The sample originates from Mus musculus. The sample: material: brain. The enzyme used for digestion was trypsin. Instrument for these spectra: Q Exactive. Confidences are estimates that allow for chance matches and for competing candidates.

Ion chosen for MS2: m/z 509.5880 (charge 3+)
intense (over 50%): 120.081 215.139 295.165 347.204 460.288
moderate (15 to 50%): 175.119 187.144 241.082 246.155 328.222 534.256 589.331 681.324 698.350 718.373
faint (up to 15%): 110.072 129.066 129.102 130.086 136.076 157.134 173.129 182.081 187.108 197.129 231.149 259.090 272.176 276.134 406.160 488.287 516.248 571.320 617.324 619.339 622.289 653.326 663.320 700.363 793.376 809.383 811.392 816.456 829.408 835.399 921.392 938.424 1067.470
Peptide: KFEEFQEELTAR, probability 99%
Modified residues: none
Explained intensity: 74%
Bond coverage: 8 of 11
Protein's organism: Mus musculus
Observed mass: 1525.742 Da
Annotated peaks: 215.14 (internal LT), 120.08 (imm(F)), 347.20 (y3), 460.29 (y4), 718.37 (y6), 589.33 (y5), 187.14 (internal LT-CO), 534.26 (b4), 681.32 (b5), 175.12 (y1), 241.08 (internal EE-H2O), 246.16 (y2), 700.36 (y6-H2O), 809.38 (b6), 259.09 (internal EE), 406.16 (internal FEE), 571.32 (y5-H2O), 663.32 (b5-H2O), 516.25 (b4-H2O), 829.41 (y7-NH3), 938.42 (b7), 653.33 (a5), 1067.47 (b8), 197.13 (internal LT-H2O), 276.13 (internal FQ), 921.39 (b7-NH3)